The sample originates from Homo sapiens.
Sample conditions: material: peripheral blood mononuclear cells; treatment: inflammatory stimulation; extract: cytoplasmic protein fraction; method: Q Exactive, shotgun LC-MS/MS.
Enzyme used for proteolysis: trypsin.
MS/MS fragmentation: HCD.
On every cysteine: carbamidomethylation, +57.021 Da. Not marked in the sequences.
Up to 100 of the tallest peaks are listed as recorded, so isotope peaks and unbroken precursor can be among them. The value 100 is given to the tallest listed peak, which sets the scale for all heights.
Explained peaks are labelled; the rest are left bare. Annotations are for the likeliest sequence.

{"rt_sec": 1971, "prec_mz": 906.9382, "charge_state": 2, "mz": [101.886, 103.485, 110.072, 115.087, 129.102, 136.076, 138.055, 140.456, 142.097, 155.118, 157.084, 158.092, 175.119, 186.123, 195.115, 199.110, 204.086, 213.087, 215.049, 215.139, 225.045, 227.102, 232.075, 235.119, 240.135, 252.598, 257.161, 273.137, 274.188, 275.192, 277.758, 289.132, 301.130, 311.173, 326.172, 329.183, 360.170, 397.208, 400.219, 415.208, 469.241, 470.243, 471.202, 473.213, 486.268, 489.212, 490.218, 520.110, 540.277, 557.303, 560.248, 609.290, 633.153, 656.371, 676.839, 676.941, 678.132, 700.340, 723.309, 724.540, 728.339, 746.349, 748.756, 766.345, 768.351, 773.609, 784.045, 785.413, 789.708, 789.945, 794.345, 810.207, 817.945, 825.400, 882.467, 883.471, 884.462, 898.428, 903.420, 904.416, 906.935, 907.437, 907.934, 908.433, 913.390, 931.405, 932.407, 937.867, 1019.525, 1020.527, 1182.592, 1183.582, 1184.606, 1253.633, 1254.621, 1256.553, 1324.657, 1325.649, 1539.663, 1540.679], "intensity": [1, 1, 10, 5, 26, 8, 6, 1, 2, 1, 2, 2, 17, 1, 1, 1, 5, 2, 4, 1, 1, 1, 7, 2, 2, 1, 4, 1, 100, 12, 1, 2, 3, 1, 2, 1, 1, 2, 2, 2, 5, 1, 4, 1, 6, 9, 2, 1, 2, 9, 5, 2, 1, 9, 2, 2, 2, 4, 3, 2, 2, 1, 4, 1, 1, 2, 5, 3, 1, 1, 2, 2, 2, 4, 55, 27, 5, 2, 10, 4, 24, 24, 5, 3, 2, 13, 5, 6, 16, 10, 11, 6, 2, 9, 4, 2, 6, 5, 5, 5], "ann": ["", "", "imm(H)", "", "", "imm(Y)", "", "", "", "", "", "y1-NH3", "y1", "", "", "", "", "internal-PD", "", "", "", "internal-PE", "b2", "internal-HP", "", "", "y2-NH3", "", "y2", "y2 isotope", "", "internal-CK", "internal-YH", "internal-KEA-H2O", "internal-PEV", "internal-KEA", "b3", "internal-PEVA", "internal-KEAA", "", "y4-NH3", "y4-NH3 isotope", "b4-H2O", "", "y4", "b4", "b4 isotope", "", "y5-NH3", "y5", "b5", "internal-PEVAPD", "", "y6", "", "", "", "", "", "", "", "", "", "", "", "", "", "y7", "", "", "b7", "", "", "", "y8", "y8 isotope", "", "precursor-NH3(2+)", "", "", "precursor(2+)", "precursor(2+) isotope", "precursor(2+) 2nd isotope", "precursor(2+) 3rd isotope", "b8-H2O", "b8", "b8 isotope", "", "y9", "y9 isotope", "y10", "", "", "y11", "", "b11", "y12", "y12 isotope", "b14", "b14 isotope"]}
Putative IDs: {"ACKEAAYHPEVAPDVR": "very strong"}
PTMs: only the fixed ones
Mass error: -0.3 ppm
Bonds covered: 13 of 15
Protein: Talin-1 (TLN1, Q9Y490)
Position in protein: 2218-2233
Taxon: Homo sapiens
Residues whose order the peaks leave open: A1-C2, P13-D14